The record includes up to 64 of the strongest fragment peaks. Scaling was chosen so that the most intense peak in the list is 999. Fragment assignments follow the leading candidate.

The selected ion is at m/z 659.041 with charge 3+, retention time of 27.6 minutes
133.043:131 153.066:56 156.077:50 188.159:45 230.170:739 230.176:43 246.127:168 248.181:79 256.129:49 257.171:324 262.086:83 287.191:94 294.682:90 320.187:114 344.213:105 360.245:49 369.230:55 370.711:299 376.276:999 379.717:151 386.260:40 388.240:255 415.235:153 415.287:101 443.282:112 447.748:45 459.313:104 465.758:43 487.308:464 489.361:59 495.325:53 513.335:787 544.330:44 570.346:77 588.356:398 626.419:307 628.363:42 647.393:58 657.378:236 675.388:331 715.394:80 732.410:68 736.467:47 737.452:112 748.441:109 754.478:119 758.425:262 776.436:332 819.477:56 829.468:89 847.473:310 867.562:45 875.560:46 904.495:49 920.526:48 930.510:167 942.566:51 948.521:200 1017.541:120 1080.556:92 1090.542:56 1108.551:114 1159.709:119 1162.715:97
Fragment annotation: 376.28 = y1 | 513.34 = y2 | 230.17 = tag ion | 487.31 = b3 | 588.36 = b4 | 776.44 = b6 | 675.39 = b5 | 257.17 = y2++ | 847.47 = b7 | 626.42 = y3 | 758.43 = b6-H2O | 388.24 = b2 | 657.38 = b5-H2O | 948.52 = b8 | 930.51 = b8-H2O | 133.04 = imm C(cam) | 754.48 = y4 | 1108.55 = b9 | 737.45 = y4-NH3 | 748.44 = a6 | 459.31 = a3 | 287.19 = b1 | 1080.56 = a9 | 829.47 = b7-H2O | 262.09 = int. TC(+57.02) | 570.35 = b4-H2O | 647.39 = a5 | 1090.54 = b9-H2O | 819.48 = a7 | 369.23 = y4-NH3++ | 495.33 = y2-H2O | 360.25 = a2 | 920.53 = a8 | 736.47 = y4-H2O | 867.56 = y5
Candidates, best first:
* (+229.16)-GTVTSTATC(+57.02)IQLHK(+229.16) (confidence 99%)
Elemental formula: C79[13C]8H149N21[15N]2O26S; Matched intensity: 75%; Measured neutral mass: 1974.101 Da

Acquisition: The sample is from Rattus norvegicus. Experimental condition: material: whole brain. Proteolysis: trypsin. The measurements used Orbitrap Fusion as the mass spectrometer and HCD for fragmentation.